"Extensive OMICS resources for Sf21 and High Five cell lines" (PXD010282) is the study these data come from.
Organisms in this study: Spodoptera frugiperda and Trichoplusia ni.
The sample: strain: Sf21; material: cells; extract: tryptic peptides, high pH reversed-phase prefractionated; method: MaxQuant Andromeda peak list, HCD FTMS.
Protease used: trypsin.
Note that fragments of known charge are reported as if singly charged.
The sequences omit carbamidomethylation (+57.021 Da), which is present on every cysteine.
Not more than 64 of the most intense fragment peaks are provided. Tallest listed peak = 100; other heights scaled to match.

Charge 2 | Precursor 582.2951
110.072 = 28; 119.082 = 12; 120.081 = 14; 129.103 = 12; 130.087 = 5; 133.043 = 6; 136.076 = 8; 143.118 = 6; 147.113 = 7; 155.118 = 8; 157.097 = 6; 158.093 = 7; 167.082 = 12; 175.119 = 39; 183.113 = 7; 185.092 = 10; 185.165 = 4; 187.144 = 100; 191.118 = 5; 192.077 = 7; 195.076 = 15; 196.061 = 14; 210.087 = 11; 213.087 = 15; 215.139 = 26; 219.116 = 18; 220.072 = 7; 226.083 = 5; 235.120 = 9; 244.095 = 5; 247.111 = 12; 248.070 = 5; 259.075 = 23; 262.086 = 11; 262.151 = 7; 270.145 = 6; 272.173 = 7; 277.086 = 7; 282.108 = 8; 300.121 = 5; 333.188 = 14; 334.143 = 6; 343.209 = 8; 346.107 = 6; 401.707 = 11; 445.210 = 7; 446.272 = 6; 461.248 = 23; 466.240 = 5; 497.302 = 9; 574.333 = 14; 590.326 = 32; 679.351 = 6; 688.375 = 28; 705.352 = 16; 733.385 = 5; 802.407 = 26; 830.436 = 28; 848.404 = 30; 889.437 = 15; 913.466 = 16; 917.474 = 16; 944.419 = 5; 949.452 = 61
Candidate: TLTCNIQASR, probability 99%
Intensity explained: 39% | Order taken from the database: T1-L2
Annotated peaks:
m/z 175.119: y1
m/z 262.151: y2
m/z 333.188: y3
m/z 461.248: y4
m/z 574.333: y5
m/z 688.375: y6
m/z 848.404: y7
m/z 949.452: y8
m/z 215.139: b2
m/z 158.093: y1-NH3
m/z 187.144: a2
m/z 133.043: imm C(cam)